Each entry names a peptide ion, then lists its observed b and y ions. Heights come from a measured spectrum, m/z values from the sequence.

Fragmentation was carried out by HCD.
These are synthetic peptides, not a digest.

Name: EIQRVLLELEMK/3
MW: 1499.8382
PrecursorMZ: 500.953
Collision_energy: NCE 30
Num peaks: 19
147.11 29 y1
243.13 37 b2
260.64 2 y4^2
278.15 53 y2
313.68 6 b5^2
371.19 3 b3
407.20 17 y3
520.28 45 y4
527.29 5 b4
565.83 17 y9^2
626.36 17 b5
629.86 59 y10^2
649.32 71 y5
686.41 9 y11^2
739.45 18 b6
762.41 100 y6
852.53 6 b7
875.49 15 y7
981.57 9 b8

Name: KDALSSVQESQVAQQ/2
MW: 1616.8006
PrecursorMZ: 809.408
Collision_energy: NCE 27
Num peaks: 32
147.08 100 y1
244.13 13 b2
275.14 78 y2
315.17 15 b3
346.17 58 y3
415.22 2 b8^2
428.25 23 b4
445.24 21 y4
479.75 9 b9^2
515.28 19 b5
523.26 7 b10^2
573.30 11 y5
587.29 25 b11^2
602.31 13 b6
636.83 29 b12^2
660.33 12 y6
672.34 10 b13^2
701.38 49 b7
736.37 7 b14^2
789.37 5 y7
829.44 30 b8
917.43 14 y8
958.48 32 b9
1016.50 3 y9
1045.52 15 b10
1103.53 2 y10
1173.57 46 b11
1190.56 3 y11
1272.64 77 b12
1303.65 1 y12
1343.68 73 b13
1471.74 25 b14

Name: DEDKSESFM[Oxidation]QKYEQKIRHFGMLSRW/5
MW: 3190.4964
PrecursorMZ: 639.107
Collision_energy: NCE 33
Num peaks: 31
205.10 100 y1
245.08 86 b2
288.12 6 b5^2
360.10 17 b3
396.16 7 b7^2
448.23 76 y3
448.73 10 y7^2
488.20 9 b4
517.26 13 y8^2
520.29 15 y12^3
561.31 79 y4
563.30 13 y13^3
575.23 12 b5
595.31 35 y9^2
617.65 28 y14^3
651.85 57 y10^2
660.35 40 y15^3
692.35 50 y5
703.04 14 y16^3
704.27 15 b6
715.90 38 y11^2
749.38 57 y6
752.05 47 y17^3
779.92 37 y12^2
791.31 18 b7
801.07 15 y18^3
830.08 28 y19^3
844.45 26 y13^2
896.44 12 y7
902.11 22 y21^3
925.98 33 y14^2

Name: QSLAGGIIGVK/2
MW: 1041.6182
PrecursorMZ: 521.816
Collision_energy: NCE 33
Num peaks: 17
147.11 24 y1
216.10 15 b2
246.18 8 y2
303.20 39 y3
322.21 1 y7^2
329.18 10 b3
357.73 1 y8^2
400.22 1 b4
414.27 1 y9^2
416.29 27 y4
529.37 5 y5
586.39 18 y6
627.35 1 b7
643.41 100 y7
714.45 84 y8
827.53 34 y9
914.57 15 y10

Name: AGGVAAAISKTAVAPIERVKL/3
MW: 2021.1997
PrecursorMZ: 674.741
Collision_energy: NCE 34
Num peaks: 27
129.07 3 b2
132.10 10 y1
186.09 5 b3
260.20 8 y2
285.16 28 b4
356.19 20 b5
427.23 15 b6
427.78 28 y7^2
463.30 6 y8^2
464.27 2 b11^2
498.27 5 b7
515.37 10 y4
611.35 6 b8
644.41 11 y5
662.92 4 y12^2
698.38 2 b9
706.44 7 y13^2
757.49 10 y6
854.55 100 y7
925.58 53 y8
927.53 4 b11
998.56 5 b12
1024.65 27 y9
1095.69 24 y10
1196.74 36 y11
1324.83 7 y12
1411.86 10 y13

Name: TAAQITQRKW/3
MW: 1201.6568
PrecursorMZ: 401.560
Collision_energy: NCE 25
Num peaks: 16
173.09 19 b2
205.10 2 y1
244.13 1 b3
333.19 1 y2
359.70 3 y5^2
372.19 1 b4
416.25 10 y6^2
480.27 12 y7^2
485.27 1 b5
489.29 2 y3
515.79 100 y8^2
551.31 49 y9^2
617.35 5 y4
718.40 19 y5
831.48 17 y6
959.54 1 y7

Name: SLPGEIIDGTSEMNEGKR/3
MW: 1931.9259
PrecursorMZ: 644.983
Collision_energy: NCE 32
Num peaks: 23
175.12 39 y1
201.12 85 b2
360.24 27 y3
367.68 10 y6^2
475.72 21 y8^2
489.28 10 y4
526.25 11 y9^2
554.76 45 y10^2
603.32 49 y5
612.27 55 y11^2
668.81 70 y12^2
725.35 53 y13^2
734.36 54 y6
789.88 60 y14^2
818.39 67 y15^2
825.44 7 b8
863.40 23 y7
866.91 100 y16^2
950.44 51 y8
1051.48 10 y9
1108.51 46 y10
1223.53 50 y11
1336.62 23 y12

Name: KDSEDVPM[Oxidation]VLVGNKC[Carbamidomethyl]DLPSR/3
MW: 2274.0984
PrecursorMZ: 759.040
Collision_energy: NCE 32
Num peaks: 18
175.12 25 y1
244.13 11 b2
359.20 38 y3
438.22 10 y7^2
459.70 13 b8^2
472.29 75 y4
523.76 16 y9^2
573.29 18 y10^2
575.23 16 b5
587.31 18 y5
674.30 32 b6
747.35 41 y6
801.41 91 y14^2
918.39 31 b8
989.48 15 y8
1046.50 100 y9
1145.57 70 y10
1258.66 32 y11

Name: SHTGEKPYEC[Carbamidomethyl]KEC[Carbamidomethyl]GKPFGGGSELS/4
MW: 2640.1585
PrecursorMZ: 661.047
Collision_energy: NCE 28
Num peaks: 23
110.07 8 Imm-H
219.13 33 y2
225.10 88 b2
326.15 20 b3
512.21 6 b5
595.25 11 b10^2
598.27 8 y12^2
630.28 3 b16^3
640.30 8 b6
659.30 10 b11^2
698.31 7 b18^3
723.82 6 b12^2
736.33 8 b20^3
753.34 8 y8
765.34 21 b21^3
803.83 8 b13^2
806.36 3 y22^3
808.35 100 b22^3
846.05 11 b23^3
896.39 17 b15^2
1018.45 6 b17^2
1029.46 4 b9
1212.02 7 b22^2

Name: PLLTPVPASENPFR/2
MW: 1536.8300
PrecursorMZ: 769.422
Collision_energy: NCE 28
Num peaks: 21
175.12 2 y1
211.14 48 b2
324.23 38 b3
419.24 2 y3
425.28 52 b4
459.23 8 y8^2
522.33 3 b5
533.28 3 y4
557.29 8 y10^2
607.81 7 y11^2
621.40 11 b6
664.35 2 y12^2
720.90 1 y13^2
749.36 2 y6
820.39 1 y7
917.45 43 y8
1016.52 4 y9
1113.57 100 y10
1214.62 23 y11
1327.70 13 y12
1440.78 1 y13

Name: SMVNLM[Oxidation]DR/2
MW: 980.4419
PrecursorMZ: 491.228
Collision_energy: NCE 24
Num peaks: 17
175.12 6 y1
219.08 82 b2
275.64 1 y4^2
290.15 8 y2
318.15 15 b3
332.66 2 y5^2
382.19 34 y6^2
432.19 4 b4
437.18 20 y3
447.71 11 y7^2
545.28 2 b5
550.27 25 y4
664.31 90 y5
692.31 1 b6
763.38 100 y6
807.34 1 b7
894.42 1 y7

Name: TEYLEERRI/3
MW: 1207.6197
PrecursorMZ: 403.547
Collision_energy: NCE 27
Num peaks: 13
132.10 1 y1
222.66 4 y3^2
231.10 9 b2
287.18 8 y4^2
288.20 1 y2
351.70 6 y5^2
394.16 1 b3
408.24 12 y6^2
444.30 2 y3
489.77 100 y7^2
554.29 44 y8^2
573.35 1 y4
702.39 1 y5